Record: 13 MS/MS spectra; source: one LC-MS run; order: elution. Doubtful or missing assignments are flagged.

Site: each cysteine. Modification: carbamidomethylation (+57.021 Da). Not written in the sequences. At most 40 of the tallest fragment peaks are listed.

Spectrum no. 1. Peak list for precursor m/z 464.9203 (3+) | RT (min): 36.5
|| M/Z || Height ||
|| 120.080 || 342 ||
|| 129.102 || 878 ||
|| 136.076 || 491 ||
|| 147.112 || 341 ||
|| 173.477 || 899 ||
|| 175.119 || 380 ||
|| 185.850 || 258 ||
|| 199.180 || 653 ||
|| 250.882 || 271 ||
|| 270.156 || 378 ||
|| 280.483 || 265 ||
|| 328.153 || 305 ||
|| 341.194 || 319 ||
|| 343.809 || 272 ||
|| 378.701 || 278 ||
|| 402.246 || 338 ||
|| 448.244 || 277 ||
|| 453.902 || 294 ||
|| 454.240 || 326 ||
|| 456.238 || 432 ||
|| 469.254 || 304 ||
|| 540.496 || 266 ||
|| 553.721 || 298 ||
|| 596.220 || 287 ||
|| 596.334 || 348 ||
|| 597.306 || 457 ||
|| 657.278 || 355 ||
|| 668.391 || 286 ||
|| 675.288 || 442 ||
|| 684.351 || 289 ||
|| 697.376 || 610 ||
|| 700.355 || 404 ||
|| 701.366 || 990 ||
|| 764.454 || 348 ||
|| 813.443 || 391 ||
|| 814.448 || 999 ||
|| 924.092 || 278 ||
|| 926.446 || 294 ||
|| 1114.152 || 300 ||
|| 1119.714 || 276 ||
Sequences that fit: {"[+27.9949]-RGVQQVTGHGGLR": "75%"}
Identified fragments:
175.12	y1
270.16	y5^2+
341.19	b3
402.25	y4
454.24	y9-17^2+
469.25	b4
596.33	y6
597.31	b5
697.38	y7

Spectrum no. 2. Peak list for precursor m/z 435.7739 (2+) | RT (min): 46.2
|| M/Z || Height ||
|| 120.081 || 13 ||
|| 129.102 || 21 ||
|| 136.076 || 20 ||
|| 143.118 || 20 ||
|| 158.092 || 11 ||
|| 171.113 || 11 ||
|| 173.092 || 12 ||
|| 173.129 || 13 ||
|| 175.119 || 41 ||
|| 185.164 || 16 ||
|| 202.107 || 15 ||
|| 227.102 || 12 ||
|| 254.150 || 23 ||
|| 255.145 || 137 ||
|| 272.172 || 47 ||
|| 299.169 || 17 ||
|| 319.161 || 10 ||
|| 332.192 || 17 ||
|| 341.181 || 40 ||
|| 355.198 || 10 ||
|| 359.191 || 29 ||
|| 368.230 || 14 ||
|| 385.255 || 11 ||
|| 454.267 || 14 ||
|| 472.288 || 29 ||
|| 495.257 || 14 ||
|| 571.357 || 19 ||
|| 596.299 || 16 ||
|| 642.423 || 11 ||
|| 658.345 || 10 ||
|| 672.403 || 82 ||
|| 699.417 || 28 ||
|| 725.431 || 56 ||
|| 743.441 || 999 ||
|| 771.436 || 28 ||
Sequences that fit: not identified

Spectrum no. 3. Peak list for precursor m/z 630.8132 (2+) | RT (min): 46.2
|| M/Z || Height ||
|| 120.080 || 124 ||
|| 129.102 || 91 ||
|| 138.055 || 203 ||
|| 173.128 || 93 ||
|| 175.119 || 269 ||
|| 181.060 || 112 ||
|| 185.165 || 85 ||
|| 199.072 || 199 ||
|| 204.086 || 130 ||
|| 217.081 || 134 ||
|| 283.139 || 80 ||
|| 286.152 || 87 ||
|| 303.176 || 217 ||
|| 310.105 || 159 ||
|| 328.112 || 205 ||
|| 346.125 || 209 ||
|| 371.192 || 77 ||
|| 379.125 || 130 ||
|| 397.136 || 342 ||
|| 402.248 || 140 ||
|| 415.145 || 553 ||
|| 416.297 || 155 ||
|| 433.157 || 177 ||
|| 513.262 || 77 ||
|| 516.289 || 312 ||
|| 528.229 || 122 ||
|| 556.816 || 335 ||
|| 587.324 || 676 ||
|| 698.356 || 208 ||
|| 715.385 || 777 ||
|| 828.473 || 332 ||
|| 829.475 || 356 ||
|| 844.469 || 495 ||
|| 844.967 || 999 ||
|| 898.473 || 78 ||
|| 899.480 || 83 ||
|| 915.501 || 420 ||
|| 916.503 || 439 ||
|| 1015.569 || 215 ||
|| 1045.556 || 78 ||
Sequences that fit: {"[+27.9949]-STESLQANVQR": "90%"}
Identified fragments:
175.12	y1
199.07	b2-18
217.08	b2
286.15	y2-17
303.18	y2
328.11	b3-18
346.13	b3
402.25	y3
415.15	b4-18
433.16	b4
516.29	y4
528.23	b5-18
587.32	y5
698.36	y6-17
715.39	y6
828.47	y7
829.48	y7 M+1
898.47	y8-17
899.48	y8-17 M+1
915.50	y8
916.50	y8 M+1

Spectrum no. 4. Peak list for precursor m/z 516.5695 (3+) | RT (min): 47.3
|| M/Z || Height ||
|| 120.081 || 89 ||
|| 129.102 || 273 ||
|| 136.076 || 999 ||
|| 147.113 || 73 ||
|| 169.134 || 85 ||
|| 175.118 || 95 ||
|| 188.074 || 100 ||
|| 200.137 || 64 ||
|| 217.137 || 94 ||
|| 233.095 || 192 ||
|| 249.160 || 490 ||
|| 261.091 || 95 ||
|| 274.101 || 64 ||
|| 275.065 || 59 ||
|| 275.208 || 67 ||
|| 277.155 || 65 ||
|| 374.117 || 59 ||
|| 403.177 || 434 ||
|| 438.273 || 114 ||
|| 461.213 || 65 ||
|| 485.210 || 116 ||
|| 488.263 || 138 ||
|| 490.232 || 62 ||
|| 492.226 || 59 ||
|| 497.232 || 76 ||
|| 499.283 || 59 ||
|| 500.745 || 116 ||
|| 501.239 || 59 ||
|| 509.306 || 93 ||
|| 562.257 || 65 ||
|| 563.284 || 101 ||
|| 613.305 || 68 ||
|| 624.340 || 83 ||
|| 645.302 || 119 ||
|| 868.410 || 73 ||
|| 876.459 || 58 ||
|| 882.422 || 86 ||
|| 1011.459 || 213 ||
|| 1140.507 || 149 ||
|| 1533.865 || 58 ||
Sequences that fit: unknown

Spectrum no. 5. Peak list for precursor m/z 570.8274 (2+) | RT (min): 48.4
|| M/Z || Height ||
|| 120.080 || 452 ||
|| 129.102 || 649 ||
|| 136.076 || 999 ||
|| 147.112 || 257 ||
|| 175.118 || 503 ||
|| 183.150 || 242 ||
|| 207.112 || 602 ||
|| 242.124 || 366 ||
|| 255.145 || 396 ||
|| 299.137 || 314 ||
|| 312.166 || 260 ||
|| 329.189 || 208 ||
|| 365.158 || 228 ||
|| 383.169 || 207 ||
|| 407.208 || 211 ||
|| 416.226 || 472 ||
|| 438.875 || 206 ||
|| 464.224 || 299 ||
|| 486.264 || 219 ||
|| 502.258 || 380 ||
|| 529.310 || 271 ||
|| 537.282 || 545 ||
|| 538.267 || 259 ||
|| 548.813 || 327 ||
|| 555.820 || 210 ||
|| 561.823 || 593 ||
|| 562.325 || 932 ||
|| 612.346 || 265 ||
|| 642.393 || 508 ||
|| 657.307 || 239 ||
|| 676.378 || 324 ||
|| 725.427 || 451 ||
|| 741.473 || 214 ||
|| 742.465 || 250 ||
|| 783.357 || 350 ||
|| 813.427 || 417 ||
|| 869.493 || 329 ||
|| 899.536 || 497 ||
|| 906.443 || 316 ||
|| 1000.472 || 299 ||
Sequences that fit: {"[+27.9949]-GRGTVLLSGPR": "85%"}
Identified fragments:
175.12	y1
242.12	b2
255.15	y2-17
312.17	y3-17
329.19	y3
383.17	b4-17
416.23	y4
529.31	y5
561.82	precursor-18^2+
562.33	precursor-17^2+
612.35	b6
642.39	y6
725.43	b7
741.47	y7
869.49	b9
899.54	y9

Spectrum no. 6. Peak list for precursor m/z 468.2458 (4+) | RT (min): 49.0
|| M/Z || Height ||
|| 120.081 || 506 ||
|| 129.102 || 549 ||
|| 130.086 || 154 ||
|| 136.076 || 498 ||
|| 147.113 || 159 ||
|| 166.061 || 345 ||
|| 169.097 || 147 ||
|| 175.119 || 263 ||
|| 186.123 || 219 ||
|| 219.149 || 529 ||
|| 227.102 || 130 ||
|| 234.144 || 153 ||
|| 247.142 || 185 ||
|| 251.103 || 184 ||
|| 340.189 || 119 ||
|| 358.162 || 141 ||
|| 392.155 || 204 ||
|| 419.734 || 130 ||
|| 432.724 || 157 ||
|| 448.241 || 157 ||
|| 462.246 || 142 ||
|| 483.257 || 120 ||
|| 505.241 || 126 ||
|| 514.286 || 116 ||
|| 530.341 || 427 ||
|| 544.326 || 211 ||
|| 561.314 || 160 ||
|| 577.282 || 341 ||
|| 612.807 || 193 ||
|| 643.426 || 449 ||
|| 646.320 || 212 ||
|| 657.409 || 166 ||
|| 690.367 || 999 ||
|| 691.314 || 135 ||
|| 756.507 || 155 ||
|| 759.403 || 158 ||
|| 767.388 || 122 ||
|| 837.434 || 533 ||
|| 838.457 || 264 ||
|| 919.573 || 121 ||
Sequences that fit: {"[+27.9949]-HPELADKNVPNLHVMK": "40%"}
Identified fragments:
129.10	y1-18
130.09	y1-17
147.11	y1
166.06	b1
392.16	b3
419.73	y7^2+
505.24	b4
514.29	y4
691.31	b6
838.46	y7

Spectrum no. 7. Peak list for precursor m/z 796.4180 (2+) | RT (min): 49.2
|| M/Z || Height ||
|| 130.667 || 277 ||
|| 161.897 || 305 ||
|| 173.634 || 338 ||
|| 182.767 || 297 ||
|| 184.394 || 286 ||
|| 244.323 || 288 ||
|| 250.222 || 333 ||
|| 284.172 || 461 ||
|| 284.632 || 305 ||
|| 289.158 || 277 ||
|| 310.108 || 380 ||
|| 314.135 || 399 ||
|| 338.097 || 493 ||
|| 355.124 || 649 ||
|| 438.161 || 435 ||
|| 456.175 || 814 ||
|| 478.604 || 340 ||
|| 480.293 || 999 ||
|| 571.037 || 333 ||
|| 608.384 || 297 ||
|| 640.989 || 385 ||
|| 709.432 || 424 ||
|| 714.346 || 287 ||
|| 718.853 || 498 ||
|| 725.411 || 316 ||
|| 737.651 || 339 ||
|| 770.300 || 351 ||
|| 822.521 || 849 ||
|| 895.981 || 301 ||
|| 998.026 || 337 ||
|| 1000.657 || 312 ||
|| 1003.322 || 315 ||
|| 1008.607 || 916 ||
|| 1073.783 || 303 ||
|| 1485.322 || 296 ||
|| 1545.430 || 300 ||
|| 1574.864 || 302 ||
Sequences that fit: {"[+27.9949]-NPDTQWITKPVHK": "90%"}
Identified fragments:
284.17	y2
314.14	PDT internal
338.10	b3-17
355.12	b3
438.16	b4-18
456.18	b4
480.29	y4
608.38	y5
709.43	y6
714.35	b12-18^2+
770.30	b6
822.52	y7
1008.61	y8

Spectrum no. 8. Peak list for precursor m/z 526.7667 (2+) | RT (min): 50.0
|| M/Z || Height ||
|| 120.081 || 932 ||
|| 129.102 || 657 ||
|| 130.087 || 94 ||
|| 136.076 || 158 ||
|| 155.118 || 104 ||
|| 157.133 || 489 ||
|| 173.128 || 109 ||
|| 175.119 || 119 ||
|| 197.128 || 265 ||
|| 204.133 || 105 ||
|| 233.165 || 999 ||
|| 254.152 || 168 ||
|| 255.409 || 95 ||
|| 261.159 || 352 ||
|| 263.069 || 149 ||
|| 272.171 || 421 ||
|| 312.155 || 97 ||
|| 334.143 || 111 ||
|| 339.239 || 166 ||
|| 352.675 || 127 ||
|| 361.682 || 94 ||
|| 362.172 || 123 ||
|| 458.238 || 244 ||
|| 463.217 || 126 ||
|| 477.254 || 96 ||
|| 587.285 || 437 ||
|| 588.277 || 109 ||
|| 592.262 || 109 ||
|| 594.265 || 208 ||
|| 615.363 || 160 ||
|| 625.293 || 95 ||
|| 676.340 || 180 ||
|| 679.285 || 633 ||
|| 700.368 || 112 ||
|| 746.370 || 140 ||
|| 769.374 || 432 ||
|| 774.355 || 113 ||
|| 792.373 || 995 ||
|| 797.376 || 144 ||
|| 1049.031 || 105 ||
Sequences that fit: {"FLLSESGS[+27.9949]GK": "45%", "FLLSES[+27.9949]GSGK": "45%"}
The doubt is over which residue is modified.
Identified fragments (best match):
120.08	immonium F
129.10	y1-18
130.09	y1-17
204.13	y2
233.17	a2
261.16	b2
463.22	y5
592.26	y6
679.29	y7
774.36	y8-18
792.37	y8

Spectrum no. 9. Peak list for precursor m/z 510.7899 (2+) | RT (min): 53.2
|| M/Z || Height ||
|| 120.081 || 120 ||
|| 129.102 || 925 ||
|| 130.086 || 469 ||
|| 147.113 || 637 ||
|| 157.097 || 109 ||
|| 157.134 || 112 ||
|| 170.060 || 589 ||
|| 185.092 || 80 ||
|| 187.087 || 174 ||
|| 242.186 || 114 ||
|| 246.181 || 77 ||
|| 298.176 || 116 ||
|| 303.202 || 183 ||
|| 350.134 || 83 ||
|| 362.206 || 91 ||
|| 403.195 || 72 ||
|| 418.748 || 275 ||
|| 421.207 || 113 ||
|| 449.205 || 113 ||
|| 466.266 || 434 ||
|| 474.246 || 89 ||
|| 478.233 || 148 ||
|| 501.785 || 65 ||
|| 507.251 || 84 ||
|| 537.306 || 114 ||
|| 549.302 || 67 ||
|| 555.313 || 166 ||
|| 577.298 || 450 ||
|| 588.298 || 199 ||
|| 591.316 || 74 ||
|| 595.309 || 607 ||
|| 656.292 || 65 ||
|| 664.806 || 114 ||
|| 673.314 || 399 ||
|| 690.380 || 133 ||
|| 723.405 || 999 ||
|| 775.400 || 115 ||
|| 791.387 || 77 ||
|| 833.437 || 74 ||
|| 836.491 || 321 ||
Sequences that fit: {"[+27.9949]-GVLKEYGVK": "90%"}
Identified fragments:
129.10	y1-18
130.09	y1-17
147.11	y1
157.10	a2
185.09	b2
242.19	LK internal
246.18	y2
298.18	b3
303.20	y3
350.13	EYG internal
362.21	y6^2+
403.20	KEY-18 internal
418.75	y7^2+
421.21	KEY internal
449.21	EYGV internal
466.27	y4
478.23	KEYG internal
501.79	precursor-18^2+
537.31	b5-18
555.31	b5
577.30	y5-18
595.31	y5
723.41	y6
775.40	b7
836.49	y7

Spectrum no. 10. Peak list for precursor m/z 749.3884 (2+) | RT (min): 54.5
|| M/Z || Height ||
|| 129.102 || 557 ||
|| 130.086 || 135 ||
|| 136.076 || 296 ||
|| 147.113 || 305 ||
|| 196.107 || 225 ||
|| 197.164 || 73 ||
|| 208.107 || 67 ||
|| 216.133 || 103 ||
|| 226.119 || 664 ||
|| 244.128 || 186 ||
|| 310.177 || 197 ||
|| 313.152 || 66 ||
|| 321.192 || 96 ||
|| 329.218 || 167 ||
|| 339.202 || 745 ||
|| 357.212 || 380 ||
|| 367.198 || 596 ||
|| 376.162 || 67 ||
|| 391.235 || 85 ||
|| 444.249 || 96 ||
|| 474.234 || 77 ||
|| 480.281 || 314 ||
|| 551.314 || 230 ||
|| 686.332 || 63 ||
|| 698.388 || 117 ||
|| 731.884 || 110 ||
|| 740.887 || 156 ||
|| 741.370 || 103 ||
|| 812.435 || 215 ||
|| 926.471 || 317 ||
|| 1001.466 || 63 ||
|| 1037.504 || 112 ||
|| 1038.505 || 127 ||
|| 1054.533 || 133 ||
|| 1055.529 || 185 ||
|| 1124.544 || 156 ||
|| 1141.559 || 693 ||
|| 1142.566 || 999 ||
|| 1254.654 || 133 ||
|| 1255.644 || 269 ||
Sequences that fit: {"[+27.9949]-SKLSQNNFALGYK": "90%"}
Identified fragments:
129.10	y1-18
130.09	y1-17
136.08	immonium Y
147.11	y1
216.13	a2
226.12	b2-18
244.13	b2
310.18	y2
329.22	a3
339.20	b3-18
357.21	b3
367.20	y3
376.16	NNF internal
444.25	b4
474.23	b8^2+
480.28	y4
551.31	y5
698.39	y6
740.89	precursor-17^2+
812.44	y7
926.47	y8
1001.47	b9-17
1037.50	y9-17
1038.51	y9-17 M+1
1054.53	y9
1124.54	y10-17
1141.56	y10
1254.65	y11

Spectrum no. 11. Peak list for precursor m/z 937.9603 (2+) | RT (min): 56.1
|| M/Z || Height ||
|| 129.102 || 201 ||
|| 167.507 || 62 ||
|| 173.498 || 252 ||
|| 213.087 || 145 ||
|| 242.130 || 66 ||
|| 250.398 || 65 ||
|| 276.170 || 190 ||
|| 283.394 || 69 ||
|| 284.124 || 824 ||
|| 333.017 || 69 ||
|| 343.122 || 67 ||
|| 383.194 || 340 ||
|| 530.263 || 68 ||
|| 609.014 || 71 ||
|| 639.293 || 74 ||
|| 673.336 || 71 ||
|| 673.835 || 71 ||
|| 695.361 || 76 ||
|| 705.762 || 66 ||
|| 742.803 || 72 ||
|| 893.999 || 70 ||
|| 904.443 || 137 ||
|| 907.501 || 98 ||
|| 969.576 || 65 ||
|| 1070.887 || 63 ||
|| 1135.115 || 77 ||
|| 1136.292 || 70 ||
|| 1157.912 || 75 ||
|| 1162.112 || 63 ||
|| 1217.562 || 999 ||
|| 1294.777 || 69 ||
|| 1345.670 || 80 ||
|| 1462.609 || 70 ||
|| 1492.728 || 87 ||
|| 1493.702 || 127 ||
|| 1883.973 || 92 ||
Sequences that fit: {"[+27.9949]-SPAVFKPTDEETIQER": "30%", "S[+27.9949]PAVFKPTDEETIQER": "5%"}
The doubt is over which residue is modified.
Identified fragments (best match):
213.09	b2
276.17	FK internal
284.12	b3
383.19	b4
530.26	b5
673.34	y11^2+
673.84	y11^2+ M+1
904.44	y7
1217.56	y10
1345.67	y11
1492.73	y12

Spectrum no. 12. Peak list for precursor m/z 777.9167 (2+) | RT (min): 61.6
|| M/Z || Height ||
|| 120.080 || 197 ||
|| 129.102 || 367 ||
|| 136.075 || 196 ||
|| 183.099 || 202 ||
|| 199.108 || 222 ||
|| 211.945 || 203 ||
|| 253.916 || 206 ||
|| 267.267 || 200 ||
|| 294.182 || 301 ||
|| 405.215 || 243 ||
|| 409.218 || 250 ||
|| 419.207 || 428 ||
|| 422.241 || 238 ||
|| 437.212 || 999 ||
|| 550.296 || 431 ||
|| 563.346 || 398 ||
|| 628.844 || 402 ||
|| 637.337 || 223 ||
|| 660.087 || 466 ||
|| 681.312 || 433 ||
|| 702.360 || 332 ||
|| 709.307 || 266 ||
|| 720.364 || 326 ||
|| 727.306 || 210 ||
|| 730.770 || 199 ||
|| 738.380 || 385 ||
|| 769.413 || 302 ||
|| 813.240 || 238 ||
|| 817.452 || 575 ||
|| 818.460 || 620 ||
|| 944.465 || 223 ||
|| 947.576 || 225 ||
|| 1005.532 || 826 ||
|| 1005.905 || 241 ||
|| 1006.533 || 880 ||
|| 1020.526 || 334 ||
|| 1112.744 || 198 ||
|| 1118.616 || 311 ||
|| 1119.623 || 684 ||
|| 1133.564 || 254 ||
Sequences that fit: {"[+27.9949]-VATHLSTPQGLQFK": "85%"}
Identified fragments:
120.08	immonium F
129.10	y1-18
199.11	b2
294.18	y2
405.22	y3-17
409.22	b8-18^2+
419.21	b4-18
422.24	y3
437.21	b4
550.30	b5
637.34	b6
720.36	b7-18
738.38	b7
769.41	precursor-17^2+
817.45	y7
1005.53	y9
1006.53	y9 M+1
1020.53	b10
1118.62	y10

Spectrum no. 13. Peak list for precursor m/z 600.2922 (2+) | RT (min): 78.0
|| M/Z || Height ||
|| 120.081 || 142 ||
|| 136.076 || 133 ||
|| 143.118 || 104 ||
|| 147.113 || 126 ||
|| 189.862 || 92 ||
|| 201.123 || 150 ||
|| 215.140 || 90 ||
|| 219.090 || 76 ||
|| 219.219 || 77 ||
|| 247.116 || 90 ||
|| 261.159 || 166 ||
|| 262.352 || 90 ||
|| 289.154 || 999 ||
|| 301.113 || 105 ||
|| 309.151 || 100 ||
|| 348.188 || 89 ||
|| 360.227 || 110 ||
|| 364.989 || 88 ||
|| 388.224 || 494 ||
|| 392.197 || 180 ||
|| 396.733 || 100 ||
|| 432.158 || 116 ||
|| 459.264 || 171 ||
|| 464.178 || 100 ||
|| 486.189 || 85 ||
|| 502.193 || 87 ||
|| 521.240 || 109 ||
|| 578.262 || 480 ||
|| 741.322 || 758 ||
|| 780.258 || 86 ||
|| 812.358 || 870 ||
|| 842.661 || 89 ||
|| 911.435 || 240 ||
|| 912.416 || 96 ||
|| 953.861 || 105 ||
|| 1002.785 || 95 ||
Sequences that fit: {"[+27.9949]-FIVAYGENMK": "90%"}
Identified fragments:
120.08	immonium F
136.08	immonium Y
147.11	y1
261.16	a2
289.15	b2
301.11	GEN internal
360.23	a3
388.22	b3
392.20	y3
432.16	GENM internal
459.26	b4
464.18	YGEN internal
521.24	y4
578.26	y5
741.32	y6
812.36	y7
911.44	y8

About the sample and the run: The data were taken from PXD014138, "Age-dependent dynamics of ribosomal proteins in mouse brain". Source organism: Mus musculus. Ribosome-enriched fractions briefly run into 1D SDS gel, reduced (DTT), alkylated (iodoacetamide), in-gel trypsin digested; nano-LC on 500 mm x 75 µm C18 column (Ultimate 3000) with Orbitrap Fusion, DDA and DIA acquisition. Sample conditions: strain: CD-1 IGS. Peptides were produced with trypsin as the protease. The mass spectrometer used for acquisition was Orbitrap Fusion.